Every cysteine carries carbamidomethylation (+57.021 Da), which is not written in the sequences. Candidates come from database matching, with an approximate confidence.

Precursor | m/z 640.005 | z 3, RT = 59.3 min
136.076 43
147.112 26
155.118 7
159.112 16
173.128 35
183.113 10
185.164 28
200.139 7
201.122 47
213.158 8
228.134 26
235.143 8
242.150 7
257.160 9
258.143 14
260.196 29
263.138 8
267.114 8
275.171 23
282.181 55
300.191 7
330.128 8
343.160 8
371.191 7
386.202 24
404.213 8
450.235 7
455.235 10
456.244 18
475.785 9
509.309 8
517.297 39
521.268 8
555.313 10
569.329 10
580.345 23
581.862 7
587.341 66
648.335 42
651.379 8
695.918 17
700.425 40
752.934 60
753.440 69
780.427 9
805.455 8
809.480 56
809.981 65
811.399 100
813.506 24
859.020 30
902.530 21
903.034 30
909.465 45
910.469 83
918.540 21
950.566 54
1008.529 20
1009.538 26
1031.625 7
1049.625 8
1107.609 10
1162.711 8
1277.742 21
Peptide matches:
1) LQGPLAAEEVVFM(+15.99)LEQK: 99%
Formula: C86H140N20O27S
Matched intensity: 35%
Cleavages seen: 12 of 16
Order not fixed by the main ion series: L1-Q2, G3-L5, F12-M13
What each peak is:
136.076 43 unassigned
147.112 26 y1
155.118 7 unassigned
159.112 16 unassigned
173.128 35 unassigned
183.113 10 unassigned
185.164 28 unassigned
200.139 7 unassigned
201.122 47 unassigned
213.158 8 unassigned
228.134 26 unassigned
235.143 8 unassigned
242.150 7 b2
257.160 9 y2-H2O
258.143 14 y2-NH3
260.196 29 unassigned
263.138 8 unassigned
267.114 8 unassigned
275.171 23 y2
282.181 55 internal PLA
300.191 7 unassigned
330.128 8 internal AEE
343.160 8 unassigned
371.191 7 internal LEQ
386.202 24 y3-H2O
404.213 8 y3
450.235 7 unassigned
455.235 10 unassigned
456.244 18 unassigned
475.785 9 unassigned
509.309 8 b5
517.297 39 y4
521.268 8 unassigned
555.313 10 unassigned
569.329 10 unassigned
580.345 23 b6
581.862 7 unassigned
587.341 66 unassigned
648.335 42 unassigned
651.379 8 b7
695.918 17 unassigned
700.425 40 unassigned
752.934 60 unassigned
753.440 69 unassigned
780.427 9 b8
805.455 8 unassigned
809.480 56 unassigned
809.981 65 unassigned
811.399 100 y6
813.506 24 unassigned
859.020 30 unassigned
902.530 21 unassigned
903.034 30 unassigned
909.465 45 b9
910.469 83 y7
918.540 21 unassigned
950.566 54 unassigned
1008.529 20 b10
1009.538 26 y8
1031.625 7 unassigned
1049.625 8 unassigned
1107.609 10 b11
1162.711 8 unassigned
1277.742 21 unassigned

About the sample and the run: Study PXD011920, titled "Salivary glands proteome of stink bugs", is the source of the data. Conditions of this sample: material: salivary glands (mature females); extract: soluble protein, trypsin digest. Enzyme used for proteolysis: trypsin. The instrument used was Q Exactive Plus.